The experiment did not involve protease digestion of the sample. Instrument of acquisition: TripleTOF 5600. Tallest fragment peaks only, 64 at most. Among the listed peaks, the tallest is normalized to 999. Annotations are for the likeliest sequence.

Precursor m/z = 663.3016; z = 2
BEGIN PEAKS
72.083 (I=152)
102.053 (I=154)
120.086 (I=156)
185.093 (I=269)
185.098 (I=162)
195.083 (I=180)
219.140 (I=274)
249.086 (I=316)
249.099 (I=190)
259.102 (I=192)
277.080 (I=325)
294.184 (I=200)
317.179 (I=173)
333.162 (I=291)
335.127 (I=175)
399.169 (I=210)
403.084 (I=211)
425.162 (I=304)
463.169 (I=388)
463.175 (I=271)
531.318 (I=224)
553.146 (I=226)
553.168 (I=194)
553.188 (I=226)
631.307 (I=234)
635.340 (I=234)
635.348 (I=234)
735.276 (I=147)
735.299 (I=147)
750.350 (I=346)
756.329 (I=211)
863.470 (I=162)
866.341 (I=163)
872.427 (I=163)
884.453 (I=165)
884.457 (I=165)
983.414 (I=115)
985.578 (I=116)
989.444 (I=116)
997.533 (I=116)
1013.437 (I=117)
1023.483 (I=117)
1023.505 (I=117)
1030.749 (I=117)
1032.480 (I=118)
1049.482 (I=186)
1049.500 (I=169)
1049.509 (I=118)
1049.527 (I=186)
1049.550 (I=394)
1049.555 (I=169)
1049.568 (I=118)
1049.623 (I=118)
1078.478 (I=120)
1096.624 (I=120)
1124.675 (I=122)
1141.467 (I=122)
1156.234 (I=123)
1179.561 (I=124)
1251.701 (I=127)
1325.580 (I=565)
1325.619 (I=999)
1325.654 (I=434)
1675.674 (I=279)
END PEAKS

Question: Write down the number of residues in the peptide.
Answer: The peptide is 10 residues long.

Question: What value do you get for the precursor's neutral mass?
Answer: It is 1324.589 Da, since (m/z − 1.00728) × 2 gives that value.

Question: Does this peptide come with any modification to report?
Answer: Yes. Reportable: oxidation on M1.

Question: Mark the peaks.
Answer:
- 463.17: b3
- 750.35: y6
- 277.08: b2
- 249.09: a2
- 635.34: y5
- 631.31: precursor-CH4SO++
- 399.17: b3-CH4SO
- 294.18: y2
- 1049.53: y8
- 1032.48: y8-NH3

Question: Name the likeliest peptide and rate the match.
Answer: M[Oxidation]EWLDFGHKF [90%]